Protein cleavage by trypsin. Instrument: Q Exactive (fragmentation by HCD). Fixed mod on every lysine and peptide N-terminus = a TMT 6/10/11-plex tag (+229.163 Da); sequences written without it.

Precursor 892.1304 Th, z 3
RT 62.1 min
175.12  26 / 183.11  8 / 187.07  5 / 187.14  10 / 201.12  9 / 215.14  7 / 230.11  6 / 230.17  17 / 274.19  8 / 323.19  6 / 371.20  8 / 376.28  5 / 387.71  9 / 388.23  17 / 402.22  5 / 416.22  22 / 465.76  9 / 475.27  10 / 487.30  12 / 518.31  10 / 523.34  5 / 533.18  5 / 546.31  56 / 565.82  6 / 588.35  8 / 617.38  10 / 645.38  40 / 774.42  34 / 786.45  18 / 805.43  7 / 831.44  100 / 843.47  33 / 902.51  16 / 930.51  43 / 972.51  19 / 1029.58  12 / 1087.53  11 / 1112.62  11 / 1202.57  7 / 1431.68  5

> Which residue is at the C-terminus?
Arginine, symbol R.

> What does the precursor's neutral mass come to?
Computed: 2673.369 Da. Method: (m/z − 1.00728) × 3.

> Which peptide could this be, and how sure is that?
GTSAVEGVVTLTQDDEGPTTVNVR (high, 99%)

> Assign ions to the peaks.
175.12 y1, 183.11 internal-VT-H2O, 187.07 internal-EG, 187.14 internal-TL-CO, 201.12 internal-VT, 215.14 internal-TL, 230.11 internal-TQ, 230.17 intact tag, 274.19 y2, 371.20 y3-NH3, 388.23 y3, 475.27 b3, 487.30 y4, 518.31 a4, 546.31 b4, 588.35 y5, 617.38 a5, 645.38 b5, 774.42 b6, 786.45 y7, 831.44 b7, 843.47 y8, 902.51 a8, 930.51 b8, 972.51 y9, 1029.58 b9, 1087.53 y10, 1112.62 b10-H2O, 1202.57 y11, 1431.68 y13

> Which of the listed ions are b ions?
b3, b4, b5, b6, b7, b8 and b9.

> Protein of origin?
Superoxide dismutase [Cu-Zn], chloroplastic (SODCP, P11964, Pisum sativum), residues 59 to 82 (not unique: other genes encoding it, 1).

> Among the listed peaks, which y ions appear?
y1, y2, y3, y4, y5, y7, y8, y9, y10, y11 and y13.

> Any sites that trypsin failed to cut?
No site was missed.